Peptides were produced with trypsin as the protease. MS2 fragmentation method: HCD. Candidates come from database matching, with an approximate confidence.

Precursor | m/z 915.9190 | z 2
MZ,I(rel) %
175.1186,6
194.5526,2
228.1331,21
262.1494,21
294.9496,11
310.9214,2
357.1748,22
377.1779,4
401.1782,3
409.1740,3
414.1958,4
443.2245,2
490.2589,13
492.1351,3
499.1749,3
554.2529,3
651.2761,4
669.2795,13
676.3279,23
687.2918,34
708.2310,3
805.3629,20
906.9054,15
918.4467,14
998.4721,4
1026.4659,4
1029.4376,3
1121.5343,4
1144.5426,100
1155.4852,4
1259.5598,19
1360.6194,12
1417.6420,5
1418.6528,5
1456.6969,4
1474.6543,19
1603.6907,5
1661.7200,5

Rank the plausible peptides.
{"[+42.0106]-KGEGGTDPELEGELDSR": "secure"}

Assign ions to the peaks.
175.1186 is y1; 228.1331 is b2; 262.1494 is y2; 357.1748 is b3; 377.1779 is y3; 414.1958 is b4; 490.2589 is y4; 554.2529 is b6-H2O; 669.2795 is b7-H2O; 676.3279 is y6; 687.2918 is b7; 805.3629 is y7; 906.9054 is prec-H2O²⁺; 918.4467 is y8; 998.4721 is a10; 1026.4659 is b10; 1144.5426 is y10; 1259.5598 is y11; 1360.6194 is y12; 1417.6420 is y13; 1418.6528 is y13+i; 1474.6543 is y14; 1603.6907 is y15

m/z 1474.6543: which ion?
The peak at m/z 1474.6543 is assigned to y14, which represents the last 14 residues (GGTDPELEGELDSR), charge 1+.